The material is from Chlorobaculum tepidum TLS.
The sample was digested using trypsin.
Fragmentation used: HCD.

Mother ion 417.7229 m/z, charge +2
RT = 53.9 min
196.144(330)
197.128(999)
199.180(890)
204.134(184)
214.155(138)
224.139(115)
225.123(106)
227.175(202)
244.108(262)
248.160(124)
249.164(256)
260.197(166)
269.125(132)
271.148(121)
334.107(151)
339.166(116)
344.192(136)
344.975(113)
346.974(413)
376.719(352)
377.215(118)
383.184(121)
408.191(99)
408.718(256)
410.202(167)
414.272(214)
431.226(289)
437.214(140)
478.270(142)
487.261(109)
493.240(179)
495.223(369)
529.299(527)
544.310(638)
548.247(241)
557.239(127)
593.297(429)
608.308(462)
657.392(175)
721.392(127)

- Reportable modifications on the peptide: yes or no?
  Yes. Present: oxidation on M5.

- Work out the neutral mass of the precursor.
  Evaluating 2 × (m/z − 1.00728) gives 833.431 Da.

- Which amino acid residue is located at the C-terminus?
  K, lysine.

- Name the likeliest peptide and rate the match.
    QIDAM[+15.9949]LK: 98%

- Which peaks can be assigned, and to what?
  y2 (260.197); y4 (478.270); y5 (593.297); y4-CH4SO (414.272); y5-CH4SO (529.299); b2-H2O (224.139); b2-NH3 (225.123); b3-H2O (339.166); b4-H2O (410.202); b5-H2O (557.239); a2 (214.155); precursor-H2O++ (408.718)
Probable second peptide in the scan: IIISGM[+15.9949]GK (2+, m/z 417.74): y2 (204.134); b2 (227.175); y4 (408.191); y5 (495.223); y6 (608.308); y7 (721.392)